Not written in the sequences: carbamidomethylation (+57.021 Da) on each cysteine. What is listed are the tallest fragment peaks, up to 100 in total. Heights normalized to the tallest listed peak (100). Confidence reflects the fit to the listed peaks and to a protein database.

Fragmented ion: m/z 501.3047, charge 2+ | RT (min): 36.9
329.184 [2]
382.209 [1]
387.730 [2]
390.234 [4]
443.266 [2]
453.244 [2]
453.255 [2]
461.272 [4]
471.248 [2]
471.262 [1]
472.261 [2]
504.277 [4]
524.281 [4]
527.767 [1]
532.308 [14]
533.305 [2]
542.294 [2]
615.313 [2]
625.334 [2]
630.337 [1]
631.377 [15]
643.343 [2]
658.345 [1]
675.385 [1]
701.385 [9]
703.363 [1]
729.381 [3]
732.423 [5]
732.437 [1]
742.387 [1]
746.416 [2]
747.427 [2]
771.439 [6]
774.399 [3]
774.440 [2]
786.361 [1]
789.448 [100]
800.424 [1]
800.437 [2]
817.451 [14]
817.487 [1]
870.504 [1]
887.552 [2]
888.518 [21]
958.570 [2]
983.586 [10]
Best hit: IVGTVAAAATK 0.99
PTMs: none
Intensity explained: 66%
Precursor neutral mass: 1000.595 Da
Order taken from the database: A8-K11
Peak assignments:
y4: 390.234
y5: 461.272
y6: 532.308
y7: 631.377
y8: 732.423
y9: 789.448
y10: 888.518
y5-H2O: 443.266
y9-H2O: 771.439
y10-H2O: 870.504
int(GTVA): 329.184

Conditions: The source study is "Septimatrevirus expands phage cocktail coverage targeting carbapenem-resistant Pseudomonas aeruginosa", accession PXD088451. Septimatrevirus and Pbunavirus phages were isolated and characterized for host range against carbapenem-resistant Pseudomonas aeruginosa, cytotoxicity and cocktail stability. Proteomics was used to characterize a purified phage preparation (virion proteins); a single run is deposited. For digestion, trypsin was used. MS instrument: timsTOF HT.